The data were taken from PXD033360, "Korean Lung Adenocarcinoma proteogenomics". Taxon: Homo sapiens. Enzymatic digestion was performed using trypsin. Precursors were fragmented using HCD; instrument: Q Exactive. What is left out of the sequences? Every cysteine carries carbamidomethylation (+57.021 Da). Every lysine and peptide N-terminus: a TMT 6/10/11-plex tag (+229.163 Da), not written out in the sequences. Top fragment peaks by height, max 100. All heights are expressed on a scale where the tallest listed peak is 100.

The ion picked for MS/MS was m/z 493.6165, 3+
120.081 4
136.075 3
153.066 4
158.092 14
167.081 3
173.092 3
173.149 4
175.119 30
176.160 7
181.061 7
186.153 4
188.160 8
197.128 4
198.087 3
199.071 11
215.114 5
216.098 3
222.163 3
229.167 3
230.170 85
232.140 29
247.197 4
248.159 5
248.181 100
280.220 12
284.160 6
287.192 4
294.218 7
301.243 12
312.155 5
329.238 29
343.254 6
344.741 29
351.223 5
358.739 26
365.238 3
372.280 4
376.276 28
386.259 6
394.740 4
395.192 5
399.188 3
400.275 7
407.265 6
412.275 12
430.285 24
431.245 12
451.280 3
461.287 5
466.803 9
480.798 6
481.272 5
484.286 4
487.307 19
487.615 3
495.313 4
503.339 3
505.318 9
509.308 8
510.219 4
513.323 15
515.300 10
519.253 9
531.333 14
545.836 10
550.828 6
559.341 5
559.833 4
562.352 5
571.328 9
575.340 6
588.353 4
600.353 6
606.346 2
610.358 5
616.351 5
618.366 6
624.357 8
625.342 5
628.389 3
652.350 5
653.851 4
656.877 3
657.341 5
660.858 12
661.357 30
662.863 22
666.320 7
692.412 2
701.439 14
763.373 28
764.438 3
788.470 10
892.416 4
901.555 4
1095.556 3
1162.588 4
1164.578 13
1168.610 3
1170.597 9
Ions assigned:
  175.12 y1 +R
  232.14 y2 +G
  519.25 y5 +GTE
  666.32 y6 +F
  763.37 y7 +P
  892.42 y8 +E
  294.22 b1^2 +K
  358.74 b2^2 +E
  407.27 b3^2 +P
  480.80 b4^2 +F
  509.31 b5^2 +G
  559.83 b6^2 +T
  624.36 b7^2 +E
  158.09 y1-17
  215.11 y2-17
  550.83 b6-18^2
  487.62 precursor-18^3
  120.08 immonium F
  230.17 intact tag
Proposed sequence: KEPFGTEGR - confident
Modifications: only the fixed ones | Chemical formula: C60[13C]8H109N15[15N]2O19 | Calculated monoisotopic mass: 1477.8295 Da | Intensity explained: 29% | Cleavages seen: 8 of 8 | Organism: Homo sapiens | Neutral mass: 1477.828 Da | Termini: one end was not made by the enzyme